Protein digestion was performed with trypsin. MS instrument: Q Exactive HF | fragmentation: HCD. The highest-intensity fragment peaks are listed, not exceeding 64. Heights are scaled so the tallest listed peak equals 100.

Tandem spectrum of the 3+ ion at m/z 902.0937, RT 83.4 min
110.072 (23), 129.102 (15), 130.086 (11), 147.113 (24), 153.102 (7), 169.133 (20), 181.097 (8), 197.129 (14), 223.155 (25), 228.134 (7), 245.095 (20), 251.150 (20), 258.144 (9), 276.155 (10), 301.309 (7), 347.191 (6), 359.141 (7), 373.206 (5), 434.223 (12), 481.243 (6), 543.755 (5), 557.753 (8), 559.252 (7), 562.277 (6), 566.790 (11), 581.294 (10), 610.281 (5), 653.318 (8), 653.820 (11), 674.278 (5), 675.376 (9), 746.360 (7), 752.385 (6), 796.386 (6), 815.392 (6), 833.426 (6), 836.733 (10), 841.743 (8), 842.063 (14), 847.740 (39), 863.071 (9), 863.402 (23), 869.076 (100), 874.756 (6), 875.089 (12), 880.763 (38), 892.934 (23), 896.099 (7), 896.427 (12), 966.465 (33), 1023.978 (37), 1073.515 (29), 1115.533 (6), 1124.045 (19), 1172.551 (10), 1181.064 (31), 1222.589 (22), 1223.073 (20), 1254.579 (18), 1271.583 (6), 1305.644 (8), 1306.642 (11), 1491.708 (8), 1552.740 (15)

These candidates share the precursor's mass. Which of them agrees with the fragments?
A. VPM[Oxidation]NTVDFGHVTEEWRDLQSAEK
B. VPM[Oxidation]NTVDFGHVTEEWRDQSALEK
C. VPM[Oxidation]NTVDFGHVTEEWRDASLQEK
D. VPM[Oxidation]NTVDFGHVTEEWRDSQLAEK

A (VPM[Oxidation]NTVDFGHVTEEWRDLQSAEK). Matched b and y fragment ions: 19 for A, 16 for B, 16 for C and 17 for D.

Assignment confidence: near certain, 99%
What each peak is: [(147.113, "y1"), (276.155, "y2"), (347.191, "y3"), (434.223, "y4"), (562.277, "y5"), (675.376, "y6"), (566.790, "y9++"), (1491.708, "y12"), (746.360, "y12++"), (892.934, "y15++"), (966.465, "y16++"), (1023.978, "y17++"), (1073.515, "y18++"), (1124.045, "y19++"), (1181.064, "y20++"), (1254.579, "y21++"), (869.076, "y22+++"), (197.129, "b2"), (559.252, "b5"), (557.753, "b10++"), (129.102, "y1-H2O"), (130.086, "y1-NH3"), (258.144, "y2-H2O"), (1172.551, "y20-NH3++"), (169.133, "a2"), (880.763, "parent-CH4SO+++"), (896.099, "parent-H2O+++"), (896.427, "parent-NH3+++"), (245.095, "internal PM[Oxidation]"), (359.141, "internal PM[Oxidation]N"), (674.278, "internal PM[Oxidation]NTVD"), (110.072, "Imm-H")]